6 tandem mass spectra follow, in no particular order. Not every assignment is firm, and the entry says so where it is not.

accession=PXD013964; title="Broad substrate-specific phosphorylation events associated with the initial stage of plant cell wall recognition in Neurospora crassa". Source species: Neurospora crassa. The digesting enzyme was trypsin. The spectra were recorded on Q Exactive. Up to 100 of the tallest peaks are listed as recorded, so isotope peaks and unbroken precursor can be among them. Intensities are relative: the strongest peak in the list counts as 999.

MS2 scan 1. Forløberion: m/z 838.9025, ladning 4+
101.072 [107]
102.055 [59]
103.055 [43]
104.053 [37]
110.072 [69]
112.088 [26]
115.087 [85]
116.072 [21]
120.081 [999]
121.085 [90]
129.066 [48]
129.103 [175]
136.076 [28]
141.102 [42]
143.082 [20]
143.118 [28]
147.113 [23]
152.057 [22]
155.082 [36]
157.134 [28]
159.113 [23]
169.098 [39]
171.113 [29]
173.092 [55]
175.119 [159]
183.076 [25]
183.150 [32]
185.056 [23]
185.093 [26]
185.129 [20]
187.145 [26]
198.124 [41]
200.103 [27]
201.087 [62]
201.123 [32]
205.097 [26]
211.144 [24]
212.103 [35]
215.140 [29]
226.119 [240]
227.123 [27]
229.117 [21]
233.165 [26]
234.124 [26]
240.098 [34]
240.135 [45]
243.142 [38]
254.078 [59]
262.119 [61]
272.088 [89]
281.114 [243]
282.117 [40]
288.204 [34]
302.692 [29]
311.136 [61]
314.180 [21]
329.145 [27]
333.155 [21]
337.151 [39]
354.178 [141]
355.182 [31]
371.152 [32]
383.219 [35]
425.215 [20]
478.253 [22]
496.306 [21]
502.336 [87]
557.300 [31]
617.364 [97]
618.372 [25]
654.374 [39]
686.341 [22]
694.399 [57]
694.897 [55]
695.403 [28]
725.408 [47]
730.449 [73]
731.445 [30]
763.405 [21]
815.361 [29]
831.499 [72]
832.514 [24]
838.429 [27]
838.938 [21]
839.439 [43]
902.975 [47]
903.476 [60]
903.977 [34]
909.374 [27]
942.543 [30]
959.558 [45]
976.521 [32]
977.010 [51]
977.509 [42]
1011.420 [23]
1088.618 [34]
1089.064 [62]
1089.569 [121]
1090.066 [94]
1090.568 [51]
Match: EAQASKENS[Phospho]PNAEDKTDIAALEQTLDTLIR selected as M+1 (more likely than not, 65%) or EAQAS[Phospho]KENSPNAEDKTDIAALEQTLDTLIR selected as M+1 (less likely, 10%) or EAQASKENSPNAEDKT[Phospho]DIAALEQTLDTLIR selected as M+1 (less likely, 10%) or none of these (less likely, 15%)
Too few site-determining ions to place the modification firmly.
Source protein: SGF29 C-terminal domain-containing protein (NCU07174, Q1K5W3)
Location: 63-92
Organism: Neurospora crassa
Peak assignments (best match):
immonium Q	101.07
a1	102.06
immonium R-17	112.09
a2	173.09
y1	175.12
b2-18	183.08
b2	201.09
y2	288.20
b3-18	311.14
b3	329.15
y4	502.34
y5	617.36
y5 M+1	618.37
y6	730.45
y7	831.50
y8-17	942.54
y8	959.56

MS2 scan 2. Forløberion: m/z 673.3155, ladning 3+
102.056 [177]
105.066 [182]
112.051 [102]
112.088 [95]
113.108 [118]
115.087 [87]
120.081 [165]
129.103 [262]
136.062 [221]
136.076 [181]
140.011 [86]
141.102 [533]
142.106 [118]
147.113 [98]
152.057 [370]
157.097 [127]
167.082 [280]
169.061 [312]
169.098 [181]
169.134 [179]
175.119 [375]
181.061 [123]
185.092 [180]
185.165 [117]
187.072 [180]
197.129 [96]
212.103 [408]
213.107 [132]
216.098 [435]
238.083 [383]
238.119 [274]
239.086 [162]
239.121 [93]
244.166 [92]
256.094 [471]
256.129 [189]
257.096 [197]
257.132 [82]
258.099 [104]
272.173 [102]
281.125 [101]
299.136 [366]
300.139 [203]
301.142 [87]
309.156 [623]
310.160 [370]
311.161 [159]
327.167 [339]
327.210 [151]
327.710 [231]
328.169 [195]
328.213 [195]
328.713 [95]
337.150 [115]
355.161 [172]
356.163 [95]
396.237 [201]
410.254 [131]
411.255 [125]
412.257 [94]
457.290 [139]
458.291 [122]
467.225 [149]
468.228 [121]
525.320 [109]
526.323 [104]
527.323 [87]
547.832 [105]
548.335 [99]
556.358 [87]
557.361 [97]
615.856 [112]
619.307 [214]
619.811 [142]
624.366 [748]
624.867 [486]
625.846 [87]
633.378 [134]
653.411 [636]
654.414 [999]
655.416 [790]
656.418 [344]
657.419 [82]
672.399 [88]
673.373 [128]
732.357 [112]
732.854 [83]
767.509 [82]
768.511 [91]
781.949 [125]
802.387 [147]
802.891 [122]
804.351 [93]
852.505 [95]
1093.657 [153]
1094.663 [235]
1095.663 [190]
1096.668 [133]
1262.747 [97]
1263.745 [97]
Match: APSPERT[Phospho]PLLASDQSPDR selected as M+1 (less likely, 30%) or none of these (more likely than not, 70%)
Peak assignments:
immonium E	102.06
immonium R-17	112.09
a2	141.10
a2 M+1	142.11
b2	169.10
y1	175.12
b3-18	238.12
b3-18 M+1	239.12
b3	256.13
b3 M+1	257.13
y7	804.35

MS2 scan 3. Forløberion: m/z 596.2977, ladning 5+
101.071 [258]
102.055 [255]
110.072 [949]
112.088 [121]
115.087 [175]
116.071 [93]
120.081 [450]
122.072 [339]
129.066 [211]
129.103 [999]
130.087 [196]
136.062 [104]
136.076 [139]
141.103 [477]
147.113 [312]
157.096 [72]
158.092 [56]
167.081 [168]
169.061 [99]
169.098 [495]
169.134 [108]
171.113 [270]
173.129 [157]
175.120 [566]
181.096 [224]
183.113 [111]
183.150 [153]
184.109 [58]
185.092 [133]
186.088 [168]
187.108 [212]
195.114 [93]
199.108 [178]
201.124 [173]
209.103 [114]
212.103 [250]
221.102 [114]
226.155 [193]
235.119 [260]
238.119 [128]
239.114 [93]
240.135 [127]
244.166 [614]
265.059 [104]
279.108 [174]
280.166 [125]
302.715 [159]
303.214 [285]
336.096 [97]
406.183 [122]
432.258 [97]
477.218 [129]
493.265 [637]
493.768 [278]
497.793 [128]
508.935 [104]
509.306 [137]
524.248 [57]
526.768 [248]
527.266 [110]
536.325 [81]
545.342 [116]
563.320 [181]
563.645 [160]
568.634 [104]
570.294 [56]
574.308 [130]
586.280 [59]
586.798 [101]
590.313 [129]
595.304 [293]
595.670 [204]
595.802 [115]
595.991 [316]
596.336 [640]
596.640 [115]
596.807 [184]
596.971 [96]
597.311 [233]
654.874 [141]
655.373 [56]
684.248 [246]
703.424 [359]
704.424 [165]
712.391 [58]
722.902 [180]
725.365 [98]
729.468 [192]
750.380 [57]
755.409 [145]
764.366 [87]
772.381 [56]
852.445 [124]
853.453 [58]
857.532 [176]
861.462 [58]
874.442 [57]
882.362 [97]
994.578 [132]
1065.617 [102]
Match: NAHT[Phospho]PTPTVAGQPNSNGSVAHQAIIEKR selected as M+2 (more likely than not, 80%) or NAHTPT[Phospho]PTVAGQPNSNGSVAHQAIIEKR selected as M+2 (less likely, 10%)
Too few site-determining ions to place the modification firmly.
Source protein: Paired amphipathic helix protein Sin3a (NCU02578, V5IRH1)
Location: 411-438
Organism: Neurospora crassa
Peak assignments (best match):
immonium Q	101.07
immonium E	102.06
immonium H	110.07
immonium R-17	112.09
a2	158.09
b2-17	169.06
y1	175.12
b2	186.09
y2	303.21
b4-98	406.18
y3	432.26
y8(2+)	497.79
y4	545.34
y16(3+)	574.31
y12(2+)	654.87
y12(2+) M+1	655.37
b6-18	684.25
y6	729.47
y14(2+)	755.41
y16-17(2+)	852.45
y7	857.53
b8-18	882.36
y8	994.58
y9	1065.62

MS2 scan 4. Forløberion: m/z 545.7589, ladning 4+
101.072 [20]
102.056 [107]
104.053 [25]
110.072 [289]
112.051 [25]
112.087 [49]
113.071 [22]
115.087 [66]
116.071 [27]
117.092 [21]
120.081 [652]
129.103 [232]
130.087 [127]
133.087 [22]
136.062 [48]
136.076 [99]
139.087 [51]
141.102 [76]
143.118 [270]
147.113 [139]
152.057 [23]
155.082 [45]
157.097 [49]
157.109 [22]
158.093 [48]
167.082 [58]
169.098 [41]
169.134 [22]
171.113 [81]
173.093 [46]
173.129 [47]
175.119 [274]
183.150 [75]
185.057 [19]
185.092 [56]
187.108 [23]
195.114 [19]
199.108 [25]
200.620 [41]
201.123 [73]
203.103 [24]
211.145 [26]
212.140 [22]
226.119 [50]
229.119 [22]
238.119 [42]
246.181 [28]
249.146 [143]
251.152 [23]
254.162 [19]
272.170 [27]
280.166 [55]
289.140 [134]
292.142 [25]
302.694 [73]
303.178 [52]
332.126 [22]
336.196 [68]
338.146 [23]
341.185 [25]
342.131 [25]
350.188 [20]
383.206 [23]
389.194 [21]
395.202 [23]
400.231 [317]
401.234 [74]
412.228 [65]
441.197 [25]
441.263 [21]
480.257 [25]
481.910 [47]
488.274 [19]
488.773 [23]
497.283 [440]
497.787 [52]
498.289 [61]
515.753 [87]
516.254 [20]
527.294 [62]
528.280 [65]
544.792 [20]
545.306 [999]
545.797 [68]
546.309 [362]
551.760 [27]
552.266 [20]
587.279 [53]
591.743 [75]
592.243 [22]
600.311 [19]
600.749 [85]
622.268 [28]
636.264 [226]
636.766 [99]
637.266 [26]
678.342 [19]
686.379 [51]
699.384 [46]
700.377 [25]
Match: YRS[Phospho]PTFSHSGAPLSNPPAGR selected as M+1 (about even, 45%) or YRSPTFS[Phospho]HSGAPLSNPPAGR selected as M+1 (less likely, 15%) or YRSPTFSHS[Phospho]GAPLSNPPAGR selected as M+1 (less likely, 10%) or YRSPT[Phospho]FSHSGAPLSNPPAGR selected as M+1 (less likely, 5%) or none of these (less likely, 25%)
Too few site-determining ions to place the modification firmly.
Peak assignments (best match):
immonium H	110.07
immonium R-17	112.09
immonium F	120.08
immonium Y	136.08
internal AP-28	141.10
y1-18	157.11
y1-17	158.09
internal AP	169.10
internal PT-28	171.11
internal LS-28	173.13
y1	175.12
internal PL-28	183.15
internal PP	195.11
internal PT	199.11
y4(2+)	200.62
internal LS	201.12
internal PL	211.15
internal GAP	226.12
y5(2+)	249.15
y3	303.18
y4-17	383.21
b3-98	389.19
y4	400.23
y4 M+1	401.23
y5-17	480.26
y5	497.28
y5 M+1	498.29
b10-98(2+)	551.76
b10-98(2+) M+1	552.27
b11-98(2+)	587.28
b10-18(2+)	591.74
b10-18(2+) M+1	592.24
b10(2+)	600.75
b11(2+)	636.26
b11(2+) M+1	636.77
b11(2+) M+2	637.27

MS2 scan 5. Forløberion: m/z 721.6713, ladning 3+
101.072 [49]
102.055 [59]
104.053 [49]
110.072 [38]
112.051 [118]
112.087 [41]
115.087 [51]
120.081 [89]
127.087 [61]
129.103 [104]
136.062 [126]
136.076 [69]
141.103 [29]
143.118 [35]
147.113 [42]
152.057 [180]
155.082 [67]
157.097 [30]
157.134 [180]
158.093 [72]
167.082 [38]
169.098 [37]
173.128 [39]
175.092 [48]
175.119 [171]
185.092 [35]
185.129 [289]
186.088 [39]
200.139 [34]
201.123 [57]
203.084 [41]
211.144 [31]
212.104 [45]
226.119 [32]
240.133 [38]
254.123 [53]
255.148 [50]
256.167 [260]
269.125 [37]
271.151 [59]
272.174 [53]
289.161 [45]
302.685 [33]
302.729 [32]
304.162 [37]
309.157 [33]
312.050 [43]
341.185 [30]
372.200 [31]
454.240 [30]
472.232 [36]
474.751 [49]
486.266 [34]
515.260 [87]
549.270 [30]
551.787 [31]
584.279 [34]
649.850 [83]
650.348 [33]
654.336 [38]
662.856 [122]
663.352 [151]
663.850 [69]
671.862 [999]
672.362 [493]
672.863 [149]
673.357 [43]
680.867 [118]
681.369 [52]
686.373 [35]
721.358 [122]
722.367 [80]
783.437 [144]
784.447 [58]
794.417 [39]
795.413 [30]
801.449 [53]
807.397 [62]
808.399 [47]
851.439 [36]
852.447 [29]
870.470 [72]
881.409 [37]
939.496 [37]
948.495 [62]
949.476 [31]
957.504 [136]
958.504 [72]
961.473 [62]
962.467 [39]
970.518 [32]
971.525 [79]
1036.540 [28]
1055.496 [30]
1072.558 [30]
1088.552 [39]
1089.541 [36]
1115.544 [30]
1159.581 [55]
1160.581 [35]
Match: RPPMNGPGPGPGPGPLS[Phospho]PENR selected as M+2 (almost certain, 99%)
Modified residues: phosphorylation on S17
Elemental formula: C89H142N29O30PS
Source protein: Chitin synthase activator (NCU02592, Q7SG28)
Location: 199-219
Organism: Neurospora crassa
Peak assignments:
immonium E	102.06
immonium M	104.05
immonium R-17	112.09
y1-17	158.09
y1	175.12
y2-18	271.15
y2	289.16
b10-18(2+)	472.23
y9-98(2+)	474.75
y4	515.26
b12-18(2+)	549.27
y11-98(2+)	551.79
y5-98	584.28
y7-98	794.42
y7-98 M+1	795.41
b8	807.40
b8 M+1	808.40
y8-98	851.44
y8-98 M+1	852.45
y9-98	948.50
b10	961.47
b12	1115.54
y12-98	1159.58
y12-98 M+1	1160.58

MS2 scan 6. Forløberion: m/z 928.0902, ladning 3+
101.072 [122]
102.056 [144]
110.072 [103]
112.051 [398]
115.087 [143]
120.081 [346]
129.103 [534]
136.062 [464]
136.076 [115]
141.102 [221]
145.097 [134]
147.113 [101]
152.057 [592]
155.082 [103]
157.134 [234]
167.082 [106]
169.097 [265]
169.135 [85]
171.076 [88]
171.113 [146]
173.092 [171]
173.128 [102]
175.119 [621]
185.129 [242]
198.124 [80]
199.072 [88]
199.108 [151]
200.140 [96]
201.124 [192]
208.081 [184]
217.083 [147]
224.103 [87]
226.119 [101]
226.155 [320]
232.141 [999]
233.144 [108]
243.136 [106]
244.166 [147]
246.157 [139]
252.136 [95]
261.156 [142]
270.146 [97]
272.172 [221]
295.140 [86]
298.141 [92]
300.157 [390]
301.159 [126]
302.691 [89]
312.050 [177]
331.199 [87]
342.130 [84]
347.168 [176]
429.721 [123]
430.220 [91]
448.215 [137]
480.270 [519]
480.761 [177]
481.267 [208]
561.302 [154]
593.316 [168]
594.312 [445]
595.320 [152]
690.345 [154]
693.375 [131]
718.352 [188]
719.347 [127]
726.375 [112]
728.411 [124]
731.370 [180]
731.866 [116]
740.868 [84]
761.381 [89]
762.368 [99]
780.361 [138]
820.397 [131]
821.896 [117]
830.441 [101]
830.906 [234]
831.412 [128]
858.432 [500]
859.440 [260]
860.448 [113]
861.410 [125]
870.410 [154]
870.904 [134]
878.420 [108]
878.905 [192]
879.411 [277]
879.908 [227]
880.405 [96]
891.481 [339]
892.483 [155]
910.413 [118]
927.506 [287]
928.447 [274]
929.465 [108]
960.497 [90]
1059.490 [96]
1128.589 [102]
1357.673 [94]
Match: TAPKS[Phospho]ATATSFAIGNGPAS[Phospho]PTVNPHAR selected as M+1 (less likely, 30%) or TAPKSAT[Phospho]ATSFAIGNGPAS[Phospho]PTVNPHAR selected as M+1 (less likely, 20%) or TAPKSATATS[Phospho]FAIGNGPAS[Phospho]PTVNPHAR selected as M+1 (less likely, 15%) or TAPKSATAT[Phospho]SFAIGNGPAS[Phospho]PTVNPHAR selected as M+1 (less likely, 10%) or none of these (less likely, 25%)
Too few site-determining ions to place the modification firmly.
Source protein: Uncharacterized protein (NCU07238, Q7RWA8)
Location: 57-83
Organism: Neurospora crassa
Peak assignments (best match):
immonium H	110.07
immonium F	120.08
a2	145.10
b2-18	155.08
b2	173.09
y1	175.12
internal GPA	226.12
y2	246.16
b3-18	252.14
b3	270.15
y4	480.27
y9-98(2+)	480.76
y9-98(2+) M+1	481.27
y12-98(2+)	593.32
y5	594.31
y5 M+1	595.32
y6	693.38
y8	891.48
y8 M+1	892.48
y9-98	960.50
y11-98	1128.59